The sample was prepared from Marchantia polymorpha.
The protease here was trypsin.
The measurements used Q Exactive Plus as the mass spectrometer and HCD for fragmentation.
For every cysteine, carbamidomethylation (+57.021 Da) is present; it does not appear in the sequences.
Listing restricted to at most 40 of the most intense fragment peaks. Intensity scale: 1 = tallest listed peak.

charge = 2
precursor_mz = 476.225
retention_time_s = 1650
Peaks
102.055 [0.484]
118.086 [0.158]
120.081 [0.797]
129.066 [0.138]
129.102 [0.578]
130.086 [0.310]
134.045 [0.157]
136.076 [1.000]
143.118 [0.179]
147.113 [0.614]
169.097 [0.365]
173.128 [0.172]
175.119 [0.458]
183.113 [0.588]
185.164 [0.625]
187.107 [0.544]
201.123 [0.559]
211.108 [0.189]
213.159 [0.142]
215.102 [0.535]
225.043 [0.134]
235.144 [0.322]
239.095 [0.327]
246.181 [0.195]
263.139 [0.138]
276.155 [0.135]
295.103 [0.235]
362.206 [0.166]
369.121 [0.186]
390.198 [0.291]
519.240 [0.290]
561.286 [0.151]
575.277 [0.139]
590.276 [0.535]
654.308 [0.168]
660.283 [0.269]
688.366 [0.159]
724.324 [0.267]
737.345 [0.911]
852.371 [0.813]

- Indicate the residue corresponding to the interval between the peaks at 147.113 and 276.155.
  Between the peaks lies a gap of 129.042, matching glutamate (E), for which the residue mass is 129.043.

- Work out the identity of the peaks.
  147.11 y1 +K; 276.16 y2 +E; 390.20 y3 +N; 519.24 y4 +E; 590.28 y5 +A; 737.35 y6 +F; 852.37 y7 +D; 215.10 b2 +VD; 129.10 y1-H2O; 130.09 y1-NH3; 187.11 a2; 102.06 E immonium; 120.08 F immonium

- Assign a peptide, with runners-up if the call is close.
  VDFAENEK
P(correct): 99%

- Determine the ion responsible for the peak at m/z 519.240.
  At m/z 519.240: y4, corresponding to the last 4 residues (ENEK), charge 1+.

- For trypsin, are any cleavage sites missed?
  None.

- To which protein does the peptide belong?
  RRM domain-containing protein (AXG93_4605s1000, A0A176WME8), residues 168 to 175; it is shared, with other genes numbering 1.

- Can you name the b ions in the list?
  b2.